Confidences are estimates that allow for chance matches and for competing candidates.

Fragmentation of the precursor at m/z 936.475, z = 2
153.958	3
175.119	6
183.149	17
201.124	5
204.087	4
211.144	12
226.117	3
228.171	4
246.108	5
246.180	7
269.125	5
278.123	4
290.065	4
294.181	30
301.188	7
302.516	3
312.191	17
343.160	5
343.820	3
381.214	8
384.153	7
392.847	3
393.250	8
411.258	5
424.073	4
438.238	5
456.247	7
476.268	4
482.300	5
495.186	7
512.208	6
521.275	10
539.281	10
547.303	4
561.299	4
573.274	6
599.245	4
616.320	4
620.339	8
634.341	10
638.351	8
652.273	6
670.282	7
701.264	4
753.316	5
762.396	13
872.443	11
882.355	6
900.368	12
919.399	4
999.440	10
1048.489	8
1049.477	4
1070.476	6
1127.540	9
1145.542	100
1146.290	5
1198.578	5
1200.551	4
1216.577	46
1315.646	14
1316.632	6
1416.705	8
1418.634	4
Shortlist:
1. TGSPLTVAPGNDQSATEVK: very strong, 99%
Chemical formula: C78H130N22O31
Matched intensity: 68%
Precursor neutral mass: 1870.935 Da
Order not fixed by the main ion series: T1-S3, G10-D12, T16-E17, V18-K19
Assigned peaks:
1145.542: y11
1216.577: y12
294.181: PLT-H2O internal
183.149: PL-CO internal
312.191: PLT internal
1315.646: y13
762.396: y7
211.144: PL internal
634.341: y6
539.281: b6-H2O
1127.540: y11-H2O
1048.489: y10
1416.705: y14
638.351: b7-H2O
456.247: b5
384.153: PGND internal
246.180: y2
512.208: PGNDQ internal
573.274: y11^2+
269.125: PGN internal
438.238: b5-H2O
201.124: TV internal
411.258: PLTV internal
482.300: PLTVA internal
246.108: b3
343.160: b4
1198.578: y12-H2O
476.268: y4
547.303: y5
228.171: y2-H2O
226.117: APG internal

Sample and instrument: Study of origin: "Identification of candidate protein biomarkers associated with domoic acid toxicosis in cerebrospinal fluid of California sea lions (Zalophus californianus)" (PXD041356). Organism(s): Zalophus californianus. Recorded for this sample: material: cerebrospinal fluid; setting: stranded animals in rehabilitation, collected post-mortem. Proteins were proteolysed with trypsin. The experiment used Orbitrap Fusion Lumos as its mass spectrometer.